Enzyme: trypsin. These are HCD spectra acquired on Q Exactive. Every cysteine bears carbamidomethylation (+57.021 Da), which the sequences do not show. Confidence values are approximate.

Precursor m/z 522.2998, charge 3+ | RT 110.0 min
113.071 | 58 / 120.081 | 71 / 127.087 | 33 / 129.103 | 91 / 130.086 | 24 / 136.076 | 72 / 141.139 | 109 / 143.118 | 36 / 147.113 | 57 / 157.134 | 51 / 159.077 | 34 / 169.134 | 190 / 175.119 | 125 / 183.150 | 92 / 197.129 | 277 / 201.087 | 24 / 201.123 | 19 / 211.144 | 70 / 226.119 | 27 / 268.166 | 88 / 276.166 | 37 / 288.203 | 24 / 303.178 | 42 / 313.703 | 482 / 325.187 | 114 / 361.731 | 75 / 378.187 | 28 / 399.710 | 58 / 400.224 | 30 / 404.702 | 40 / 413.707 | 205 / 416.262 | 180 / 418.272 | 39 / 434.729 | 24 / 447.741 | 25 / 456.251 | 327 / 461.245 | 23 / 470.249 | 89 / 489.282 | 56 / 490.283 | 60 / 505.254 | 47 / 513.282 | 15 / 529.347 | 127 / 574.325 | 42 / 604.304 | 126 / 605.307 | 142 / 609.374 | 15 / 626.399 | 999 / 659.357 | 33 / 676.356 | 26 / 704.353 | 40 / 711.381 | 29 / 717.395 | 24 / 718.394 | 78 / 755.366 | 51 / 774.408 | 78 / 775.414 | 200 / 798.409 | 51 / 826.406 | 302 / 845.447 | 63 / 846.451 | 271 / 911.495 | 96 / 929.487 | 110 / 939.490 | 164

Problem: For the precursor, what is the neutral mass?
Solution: Result 1563.878 Da; calc: (m/z − 1.00728) × 3.

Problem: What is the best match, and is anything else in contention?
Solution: {"DKRPEEAIPLIQR": "99%"}

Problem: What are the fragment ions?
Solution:
- 626.399: y5
- 313.703: y5++
- 826.406: b7
- 413.707: b7++
- 416.262: y3
- 939.490: b8
- 529.347: y4
- 175.119: y1
- 911.495: a8
- 183.150: int(IP-CO)
- 470.249: b8++
- 361.731: y6-NH3++
- 211.144: int(IP)
- 798.409: a7
- 755.366: b6
- 303.178: y2
- 574.325: y10-H2O++
- 404.702: b7-H2O++
- 378.187: b6++
- 226.119: b2-H2O
- 201.087: int(EA)
- 461.245: b8-H2O++
- 609.374: y5-NH3

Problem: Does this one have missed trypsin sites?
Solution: Yes, 1; the enzyme did not cut after K2.

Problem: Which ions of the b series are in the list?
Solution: b6, b7 and b8.

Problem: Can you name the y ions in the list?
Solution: y1, y2, y3, y4 and y5.